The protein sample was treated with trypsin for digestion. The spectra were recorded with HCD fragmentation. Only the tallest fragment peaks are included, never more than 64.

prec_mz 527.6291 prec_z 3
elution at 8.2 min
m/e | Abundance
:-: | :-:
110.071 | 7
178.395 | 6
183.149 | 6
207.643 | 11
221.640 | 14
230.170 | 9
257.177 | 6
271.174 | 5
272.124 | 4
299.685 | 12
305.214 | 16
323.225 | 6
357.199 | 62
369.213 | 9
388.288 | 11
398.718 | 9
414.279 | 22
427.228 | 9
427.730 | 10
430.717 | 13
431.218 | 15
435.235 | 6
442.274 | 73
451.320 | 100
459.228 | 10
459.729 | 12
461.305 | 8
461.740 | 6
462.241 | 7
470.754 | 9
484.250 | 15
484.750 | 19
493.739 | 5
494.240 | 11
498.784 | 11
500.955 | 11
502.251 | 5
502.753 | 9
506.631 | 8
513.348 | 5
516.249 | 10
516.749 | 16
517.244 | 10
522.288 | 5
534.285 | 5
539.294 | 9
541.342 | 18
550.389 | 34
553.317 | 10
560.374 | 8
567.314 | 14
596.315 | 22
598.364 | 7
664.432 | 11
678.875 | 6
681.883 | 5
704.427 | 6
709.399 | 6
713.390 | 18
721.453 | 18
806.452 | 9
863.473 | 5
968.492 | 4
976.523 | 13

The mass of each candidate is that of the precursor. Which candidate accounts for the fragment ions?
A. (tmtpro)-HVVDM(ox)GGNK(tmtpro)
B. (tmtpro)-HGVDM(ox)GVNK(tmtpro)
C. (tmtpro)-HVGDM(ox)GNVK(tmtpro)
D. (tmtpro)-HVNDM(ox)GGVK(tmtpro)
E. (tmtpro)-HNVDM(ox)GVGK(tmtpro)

(C)

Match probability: 0.99
Annotation: 110.071 immonium H, 221.640 b1(2+), 271.174 b2(2+), 272.124 internal-VGD, 299.685 b3(2+), 305.214 cleaved tag, 357.199 b4(2+), 414.279 a1, 430.717 b5(2+), 442.274 b1, 451.320 y1, 459.228 b6(2+), 513.348 a2, 516.249 b7(2+), 541.342 b2, 550.389 y2, 598.364 b3, 664.432 y3, 704.427 y4-17, 713.390 b4, 721.453 y4